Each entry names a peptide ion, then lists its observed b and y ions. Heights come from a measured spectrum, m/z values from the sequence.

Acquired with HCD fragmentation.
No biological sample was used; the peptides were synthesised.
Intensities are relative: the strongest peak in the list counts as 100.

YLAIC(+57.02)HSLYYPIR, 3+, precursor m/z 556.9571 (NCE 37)
175.119 30 y1
193.132 1 y3++
277.155 26 b2
288.203 4 y2
348.192 4 b3
385.256 45 y3
524.782 19 y8++
548.319 32 y4
604.798 19 y9++
661.340 2 y10++
696.858 15 y11++
711.382 43 y5
753.400 4 y12++
824.466 37 y6
845.397 5 b7
911.499 100 y7
958.482 1 b8
1048.557 41 y8
1208.588 25 y9
1321.672 1 y10

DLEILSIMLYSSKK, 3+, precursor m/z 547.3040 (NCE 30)
147.113 29 y1
229.118 81 b2
358.161 34 b3
428.733 6 y7++
449.272 27 y4
528.792 41 y9++
585.334 74 y10++
612.335 55 y5
641.876 39 y11++
706.397 74 y12++
725.419 50 y6
856.460 100 y7
969.544 36 y8
1056.576 78 y9
1169.660 32 y10

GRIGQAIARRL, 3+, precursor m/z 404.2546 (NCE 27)
132.102 14 y1
214.130 12 b2
256.651 6 b5++
288.203 5 y2
292.169 10 b6++
442.775 63 y8++
499.317 100 y9++
512.294 19 b5
583.331 53 b6

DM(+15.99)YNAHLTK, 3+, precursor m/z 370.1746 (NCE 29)
147.113 100 y1
248.160 22 y2
263.070 9 b2
342.195 30 y6++
361.245 33 y3
423.727 57 y7++
498.303 25 y4
569.341 37 y5
683.383 14 y6

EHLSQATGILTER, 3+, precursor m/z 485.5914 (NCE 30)
175.119 12 y1
259.650 8 y4++
267.109 14 b2
298.145 2 b5++
304.162 7 y2
333.664 1 b6++
380.193 11 b3
384.188 2 b7++
395.227 1 y7++
405.209 54 y3
467.225 5 b4
518.293 100 y4
595.283 15 b5
631.377 17 y5
666.321 21 b6
688.399 56 y6
767.368 2 b7
789.446 18 y7
824.390 27 b8
860.484 2 y8
937.474 6 b9